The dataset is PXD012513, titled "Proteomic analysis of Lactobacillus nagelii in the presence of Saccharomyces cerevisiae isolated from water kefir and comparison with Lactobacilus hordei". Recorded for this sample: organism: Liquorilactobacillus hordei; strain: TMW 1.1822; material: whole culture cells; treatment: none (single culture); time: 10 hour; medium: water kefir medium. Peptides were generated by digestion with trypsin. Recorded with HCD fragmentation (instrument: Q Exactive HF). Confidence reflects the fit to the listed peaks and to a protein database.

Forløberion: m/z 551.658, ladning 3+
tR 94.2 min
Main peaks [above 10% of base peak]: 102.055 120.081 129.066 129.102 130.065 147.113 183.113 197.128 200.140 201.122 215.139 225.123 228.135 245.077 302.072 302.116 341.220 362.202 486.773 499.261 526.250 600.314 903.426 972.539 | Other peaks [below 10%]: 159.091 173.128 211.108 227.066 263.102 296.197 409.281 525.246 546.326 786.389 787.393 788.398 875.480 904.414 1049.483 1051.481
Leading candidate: LNILNLPSLEAEAKK, probability 90%
Mods: none | Chemical formula: C74H129N19O23 | Theoretical neutral mass: 1651.9509 Da | Share of listed intensity explained: 38% | Backbone bonds with an ion: 6 of 14 | From protein: L-lactate oxidase (BSQ49_10455, A0A3Q8CMM2) | Position in protein: 16-30 | Protein's organism: Liquorilactobacillus hordei
What each peak is: y1 (147.113), y5 (546.326), y8 (875.480), y9 (972.539), y9++ (486.773), b2 (228.135), b3 (341.220), y1-H2O (129.102), b2-NH3 (211.108), a2 (200.140), immonium E (102.055)